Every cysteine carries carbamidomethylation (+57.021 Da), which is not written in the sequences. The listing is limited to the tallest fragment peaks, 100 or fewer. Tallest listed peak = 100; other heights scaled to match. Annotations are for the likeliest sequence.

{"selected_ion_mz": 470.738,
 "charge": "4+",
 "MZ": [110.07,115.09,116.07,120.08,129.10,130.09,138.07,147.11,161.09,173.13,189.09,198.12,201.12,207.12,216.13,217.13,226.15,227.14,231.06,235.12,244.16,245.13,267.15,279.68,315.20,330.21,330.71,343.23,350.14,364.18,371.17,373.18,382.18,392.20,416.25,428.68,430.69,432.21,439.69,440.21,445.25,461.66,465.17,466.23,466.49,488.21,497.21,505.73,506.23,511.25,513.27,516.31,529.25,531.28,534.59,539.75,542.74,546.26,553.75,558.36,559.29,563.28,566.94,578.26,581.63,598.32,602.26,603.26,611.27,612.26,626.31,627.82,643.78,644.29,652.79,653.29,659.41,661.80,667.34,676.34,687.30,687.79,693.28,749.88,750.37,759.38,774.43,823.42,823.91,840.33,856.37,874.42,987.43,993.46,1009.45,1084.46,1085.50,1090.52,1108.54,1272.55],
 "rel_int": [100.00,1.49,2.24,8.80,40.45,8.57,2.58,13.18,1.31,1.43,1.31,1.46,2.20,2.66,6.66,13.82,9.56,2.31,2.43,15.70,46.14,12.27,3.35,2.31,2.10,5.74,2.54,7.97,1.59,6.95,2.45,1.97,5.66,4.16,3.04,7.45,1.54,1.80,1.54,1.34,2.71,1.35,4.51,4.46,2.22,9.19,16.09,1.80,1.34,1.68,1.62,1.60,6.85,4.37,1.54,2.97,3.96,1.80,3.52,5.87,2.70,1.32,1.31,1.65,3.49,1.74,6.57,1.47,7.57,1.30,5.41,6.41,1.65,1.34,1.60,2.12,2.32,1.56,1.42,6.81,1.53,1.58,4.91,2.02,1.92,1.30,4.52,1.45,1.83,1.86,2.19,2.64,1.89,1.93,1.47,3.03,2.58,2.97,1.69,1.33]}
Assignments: 147.11 is y1 +K, 244.16 is y2 +P, 343.23 is y3 +V, 558.36 is y5 +SK, 279.68 is y5 2+, 659.41 is y6 +T, 330.21 is y6 2+, 774.43 is y7 +D, 559.29 is y10 2+ +DDI, 627.82 is y11 2+ +H, 676.34 is y12 2+ +P, 749.88 is y13 2+ +F, 823.42 is y14 2+ +F, 581.63 is y15 3+ +P, 235.12 is b2 +HP, 382.18 is b3 +F, 529.25 is b4 +F, 626.31 is b5 +P, 439.69 is b7 2+ +HD, 497.21 is b8 2+ +D, 553.75 is b9 2+ +I, 611.27 is b10 2+ +D, 661.80 is b11 2+ +T, 546.26 is b14 3+ +SKV, 129.10 is y1-H2O, 130.09 is y1-NH3, 226.15 is y2-H2O, 227.14 is y2-NH3, 667.34 is y12-H2O 2+, 364.18 is b3-H2O, 373.18 is b6-H2O 2+, 430.69 is b7-H2O 2+, 488.21 is b8-H2O 2+, 602.26 is b10-H2O 2+, 652.79 is b11-H2O 2+, 207.12 is a2, 466.23 is precursor-H2O 4+, 466.49 is precursor-NH3 4+, 161.09 is internal TS-CO, 189.09 is internal TS, 198.12 is internal SK-H2O, 216.13 is internal SK, 217.13 is internal PF-CO, 231.06 is internal DD, 245.13 is internal PF, 315.20 is internal SKV, 350.14 is internal PHD, 416.25 is internal TSKV, 465.17 is internal PHDD, 578.26 is internal PHDDI, 693.28 is internal PHDDID, 110.07 is H immonium, 120.08 is F immonium, 653.29 is b11-H2O 2+ isotope, 823.91 is y14 2+ isotope
Rank 1: HPFFPHDDIDTSKVPK
Posterior probability: 0.99
Mods: none
Chemical formula: C87H126N22O25
Calculated mass: 1878.9264 Da
Share of listed intensity explained: 82%
Bond coverage: 14 of 15
Observed mass: 1878.923 Da

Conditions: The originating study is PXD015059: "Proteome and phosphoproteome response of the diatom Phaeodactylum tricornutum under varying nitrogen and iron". Conditions of this sample: organism: Phaeodactylum tricornutum; material: cells. Proteolysis was carried out with trypsin. The instrument used was LTQ Orbitrap Velos.